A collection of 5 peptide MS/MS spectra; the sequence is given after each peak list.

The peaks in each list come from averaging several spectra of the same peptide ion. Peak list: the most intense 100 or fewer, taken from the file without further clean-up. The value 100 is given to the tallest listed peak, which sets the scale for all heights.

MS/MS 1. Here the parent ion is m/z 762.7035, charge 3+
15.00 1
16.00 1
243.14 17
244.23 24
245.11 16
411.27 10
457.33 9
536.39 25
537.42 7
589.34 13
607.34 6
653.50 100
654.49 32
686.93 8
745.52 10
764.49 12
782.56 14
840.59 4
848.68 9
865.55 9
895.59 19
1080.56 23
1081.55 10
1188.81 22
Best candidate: EDFTNM(ox)ENTPPVIEPPSKPK - 90%
Calculated mass: 2285.0886 Da; Backbone bonds with an ion: 6 of 19
Annotated peaks:
mz,ion
244.23,y2
589.34,b5-H2O or b10-H2O++
607.34,b5
653.50,y6
654.49,y6 iso1
782.56,y7
840.59,y15++
895.59,y8
1080.56,b9-H2O
1081.55,b9-H2O iso1
1188.81,y11

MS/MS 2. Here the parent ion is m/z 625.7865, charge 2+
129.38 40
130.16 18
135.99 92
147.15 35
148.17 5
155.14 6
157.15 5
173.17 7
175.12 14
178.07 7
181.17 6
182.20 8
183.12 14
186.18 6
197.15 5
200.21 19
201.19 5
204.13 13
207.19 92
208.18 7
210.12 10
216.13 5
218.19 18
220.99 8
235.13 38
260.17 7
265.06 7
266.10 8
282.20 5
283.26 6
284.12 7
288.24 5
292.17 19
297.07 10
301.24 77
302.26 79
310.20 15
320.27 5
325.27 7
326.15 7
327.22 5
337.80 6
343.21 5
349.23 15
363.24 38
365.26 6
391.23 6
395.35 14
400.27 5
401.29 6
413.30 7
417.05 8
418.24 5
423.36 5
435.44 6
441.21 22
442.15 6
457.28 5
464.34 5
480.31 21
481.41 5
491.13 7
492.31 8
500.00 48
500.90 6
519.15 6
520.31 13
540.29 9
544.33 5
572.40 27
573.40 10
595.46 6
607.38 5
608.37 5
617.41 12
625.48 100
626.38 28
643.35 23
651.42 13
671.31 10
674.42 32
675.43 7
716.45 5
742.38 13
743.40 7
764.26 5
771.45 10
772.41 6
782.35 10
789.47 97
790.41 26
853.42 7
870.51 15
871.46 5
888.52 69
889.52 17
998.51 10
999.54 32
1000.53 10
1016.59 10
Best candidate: AYQVN(deam)GHMMAK - 99%
Calculated mass: 1249.5584 Da; Backbone bonds with an ion: 8 of 10
Annotated peaks:
mz,ion
135.99,immonium Y
147.15,y1
200.21,y2-H2O
207.19,a2
218.19,y2
235.13,b2
349.23,y3
363.24,b3
395.35,y7++
480.31,y4
481.41,y4 iso1
674.42,y6
675.43,y6 iso1
771.45,b7
789.47,y7
790.41,y7 iso1
870.51,y8-H2O
888.52,y8
889.52,y8 iso1
998.51,y9-H2O
999.54,y9-NH3
1000.53,y9-NH3 iso1
1016.59,y9

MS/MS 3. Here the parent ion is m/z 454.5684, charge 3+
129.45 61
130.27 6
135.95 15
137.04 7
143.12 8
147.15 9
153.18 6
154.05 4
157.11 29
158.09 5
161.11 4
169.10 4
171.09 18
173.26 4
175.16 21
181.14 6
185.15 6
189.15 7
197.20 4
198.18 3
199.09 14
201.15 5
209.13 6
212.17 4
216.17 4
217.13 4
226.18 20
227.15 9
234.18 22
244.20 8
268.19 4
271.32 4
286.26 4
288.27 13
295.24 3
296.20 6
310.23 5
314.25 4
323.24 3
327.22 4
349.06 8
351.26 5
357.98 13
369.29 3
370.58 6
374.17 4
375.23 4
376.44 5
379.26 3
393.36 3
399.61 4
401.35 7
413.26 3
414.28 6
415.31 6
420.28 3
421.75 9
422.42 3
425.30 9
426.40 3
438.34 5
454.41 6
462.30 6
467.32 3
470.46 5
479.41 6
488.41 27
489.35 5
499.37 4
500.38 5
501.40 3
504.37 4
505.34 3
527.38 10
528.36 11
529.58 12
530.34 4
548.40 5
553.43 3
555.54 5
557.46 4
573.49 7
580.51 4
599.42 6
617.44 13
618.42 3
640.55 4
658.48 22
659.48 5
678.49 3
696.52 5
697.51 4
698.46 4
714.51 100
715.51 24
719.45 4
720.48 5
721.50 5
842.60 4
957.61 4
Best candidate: ESSTDKPESILR - 99%
Calculated mass: 1360.6834 Da; Backbone bonds with an ion: 9 of 11
Annotated peaks:
mz,ion
157.11,y1-H2O
175.16,y1
189.15,a2
199.09,b2-H2O
217.13,b2
288.27,y2
357.98,y6++
401.35,y3
421.75,y7++
488.41,y4
489.35,y4 iso1
599.42,y5-H2O
617.44,y5
618.42,y5 iso1
714.51,y6
715.51,y6 iso1
842.60,y7
957.61,y8

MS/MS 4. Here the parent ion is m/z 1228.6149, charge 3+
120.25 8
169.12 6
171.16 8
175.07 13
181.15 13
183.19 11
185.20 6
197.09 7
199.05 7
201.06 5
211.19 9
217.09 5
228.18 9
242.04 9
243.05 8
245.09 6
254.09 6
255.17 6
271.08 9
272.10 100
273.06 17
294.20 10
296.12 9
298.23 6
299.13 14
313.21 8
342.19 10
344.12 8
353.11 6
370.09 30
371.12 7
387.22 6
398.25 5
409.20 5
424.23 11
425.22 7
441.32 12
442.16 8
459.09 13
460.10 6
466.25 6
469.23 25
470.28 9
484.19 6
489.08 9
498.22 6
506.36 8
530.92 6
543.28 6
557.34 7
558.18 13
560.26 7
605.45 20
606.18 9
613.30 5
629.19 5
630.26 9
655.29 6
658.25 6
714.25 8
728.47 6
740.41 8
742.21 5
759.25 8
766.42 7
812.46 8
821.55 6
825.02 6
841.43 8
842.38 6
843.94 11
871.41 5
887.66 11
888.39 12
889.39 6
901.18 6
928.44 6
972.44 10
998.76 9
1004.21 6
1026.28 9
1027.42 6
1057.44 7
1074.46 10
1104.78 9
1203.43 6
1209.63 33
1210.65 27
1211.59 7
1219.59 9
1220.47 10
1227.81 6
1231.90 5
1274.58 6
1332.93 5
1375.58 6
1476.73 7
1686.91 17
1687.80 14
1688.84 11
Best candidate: AAVAGVPFVDVVTTMLDPTIPLTTAEWEEWGDPR - 99%
Calculated mass: 3682.8229 Da; Backbone bonds with an ion: 17 of 33
Annotated peaks:
mz,ion
120.25,immonium F
175.07,y1
242.04,b3
255.17,y2-NH3
272.10,y2
313.21,b4
342.19,a5
370.09,b5
371.12,b5 iso1
387.22,y3
469.23,b6
470.28,b6 iso1
613.30,y5-NH3
630.26,y5
759.25,y6
812.46,b9
843.94,b17++ or y14++
871.41,y7-NH3
888.39,y7
889.39,y7 iso1
1074.46,y8
1104.78,b22++
1203.43,y9
1209.63,b13-NH3
1210.65,b13-NH3 iso1
1274.58,y10
1375.58,y11
1476.73,y12
1686.91,b17
1687.80,b17 iso1

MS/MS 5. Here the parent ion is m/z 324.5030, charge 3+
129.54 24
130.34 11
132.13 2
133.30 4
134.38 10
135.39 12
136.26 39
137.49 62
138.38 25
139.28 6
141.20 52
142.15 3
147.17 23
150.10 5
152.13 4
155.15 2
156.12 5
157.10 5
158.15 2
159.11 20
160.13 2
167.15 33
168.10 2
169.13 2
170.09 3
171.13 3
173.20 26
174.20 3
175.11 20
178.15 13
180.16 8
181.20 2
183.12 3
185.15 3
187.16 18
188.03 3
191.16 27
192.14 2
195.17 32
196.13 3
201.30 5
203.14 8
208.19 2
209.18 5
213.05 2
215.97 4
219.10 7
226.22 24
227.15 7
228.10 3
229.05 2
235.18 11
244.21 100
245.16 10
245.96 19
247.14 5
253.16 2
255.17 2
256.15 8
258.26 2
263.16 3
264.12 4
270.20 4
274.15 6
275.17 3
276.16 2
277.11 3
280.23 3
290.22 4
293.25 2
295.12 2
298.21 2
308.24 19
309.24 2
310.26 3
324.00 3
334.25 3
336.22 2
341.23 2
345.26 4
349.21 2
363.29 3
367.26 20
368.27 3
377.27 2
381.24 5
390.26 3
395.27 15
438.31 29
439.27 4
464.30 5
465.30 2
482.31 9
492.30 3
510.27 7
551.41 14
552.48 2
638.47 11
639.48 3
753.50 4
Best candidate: FADSLGHPK - 99%
Calculated mass: 970.4872 Da; Backbone bonds with an ion: 7 of 8
Annotated peaks:
mz,ion
147.17,y1
191.16,a2 or y3++
219.10,b2
226.22,y2-H2O
244.21,y2
334.25,b3
381.24,y3
438.31,y4
439.27,y4 iso1
551.41,y5
552.48,y5 iso1
638.47,y6
639.48,y6 iso1
753.50,y7

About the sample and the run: The sample analysed here came from Zea mays. Fragmentation by HCD. Expect fragment mass errors of up to 0.5 m/z.